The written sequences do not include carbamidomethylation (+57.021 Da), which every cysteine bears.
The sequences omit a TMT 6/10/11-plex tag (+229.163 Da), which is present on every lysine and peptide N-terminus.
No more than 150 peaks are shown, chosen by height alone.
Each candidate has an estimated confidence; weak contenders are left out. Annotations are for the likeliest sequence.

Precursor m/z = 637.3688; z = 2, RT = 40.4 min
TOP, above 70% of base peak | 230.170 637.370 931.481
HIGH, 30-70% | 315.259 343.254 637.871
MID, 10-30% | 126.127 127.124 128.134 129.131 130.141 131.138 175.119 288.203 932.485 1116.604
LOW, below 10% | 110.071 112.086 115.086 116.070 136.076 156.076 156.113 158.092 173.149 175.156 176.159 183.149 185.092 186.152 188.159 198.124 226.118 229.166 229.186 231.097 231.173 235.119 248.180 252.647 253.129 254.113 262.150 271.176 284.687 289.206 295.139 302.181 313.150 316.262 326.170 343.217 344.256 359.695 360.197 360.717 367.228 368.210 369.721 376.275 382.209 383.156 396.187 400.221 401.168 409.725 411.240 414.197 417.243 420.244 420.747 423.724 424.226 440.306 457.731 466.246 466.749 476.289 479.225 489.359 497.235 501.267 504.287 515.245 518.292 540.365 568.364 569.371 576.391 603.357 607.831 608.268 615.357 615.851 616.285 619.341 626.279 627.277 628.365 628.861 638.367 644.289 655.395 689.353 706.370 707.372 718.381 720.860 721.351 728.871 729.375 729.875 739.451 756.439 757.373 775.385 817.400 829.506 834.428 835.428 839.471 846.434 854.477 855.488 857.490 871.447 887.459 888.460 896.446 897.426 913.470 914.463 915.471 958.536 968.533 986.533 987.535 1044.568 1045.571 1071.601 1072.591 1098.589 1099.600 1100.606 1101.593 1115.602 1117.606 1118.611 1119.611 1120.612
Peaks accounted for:
* 637.370 = parent++
* 230.170 = intact tag
* 931.481 = y8+
* 343.254 = b1+
* 315.259 = a1+
* 637.871 = parent++ iso1
* 288.203 = y2+
* 932.485 = y8+ iso1
* 175.119 = y1+
* 131.138 = tag reporter
* 126.127 = tag reporter
* 130.141 = tag reporter
* 127.124 = tag reporter
* 129.131 = tag reporter
* 128.134 = tag reporter
* 986.533 = b7+
* 226.118 = internal-PQ
* 706.370 = y6+
* 914.463 = y8-NH3+
* 271.176 = y2-NH3+
* 344.256 = b1+ iso1
* 568.364 = b3+
* 231.173 = intact tag iso1
* 913.470 = y8-H2O+
* 834.428 = y7+
* 158.092 = y1-NH3+
* 638.367 = parent++ iso2
* 987.535 = b7+ iso1
* 313.150 = internal-PQS
* 644.289 = internal-PQSTTE
* 316.262 = a1+ iso1
* 466.246 = y8++
* 628.365 = parent-H2O++
* 857.490 = b6+
* 628.861 = parent-H2O++ iso1
* 958.536 = a7+
* 756.439 = b5+
* 655.395 = b4+
* 289.206 = y2+ iso1
* 619.341 = y5+
* 457.731 = y8-NH3++
* 817.400 = y7-NH3+
* 707.372 = y6+ iso1
* 518.292 = y4+
* 231.097 = internal-TE
* 414.197 = internal-PQST
* 835.428 = y7+ iso1
* 515.245 = internal-PQSTT
* 915.471 = y8-NH3+ iso1
* 440.306 = b2+
* 198.124 = internal-PQ-CO
* 417.243 = y3+
* 466.749 = y8++ iso1
* 540.365 = a3+
* 569.371 = b3+ iso1
* 501.267 = y4-NH3+
* 112.086 = Imm-R-NH3
* 295.139 = internal-PQS-H2O
* 400.221 = y3-NH3+
Candidate: IPQSTTELR
Probability correct: 99%
Modified residues: only the fixed ones; Molecular formula: C52[13C]4H97N14[15N]O18; Mass error: -0.8 ppm; Backbone bonds with an ion: 8 of 8; Protein: Slit homolog 1 protein (Slit1, Q80TR4); Location: 538-546; Protein's organism: Mus musculus; Order taken from the database: none

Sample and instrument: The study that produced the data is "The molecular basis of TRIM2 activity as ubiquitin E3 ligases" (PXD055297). Species listed for the study: Homo sapiens and Mus musculus. Lysis, reduction/alkylation, SP3 trypsin digestion, TMT isobaric labelling, pooling, offline high pH reversed-phase fractionation; nanoLC C18 with DDA on Orbitrap Fusion Lumos, positive mode. Sample conditions: method: TMT isobaric labelling, high pH reversed-phase fractionation, nanoLC-MS/MS DDA; fraction: fraction 10. Digestion of the proteins employed trypsin. MS2 fragmentation method: HCD.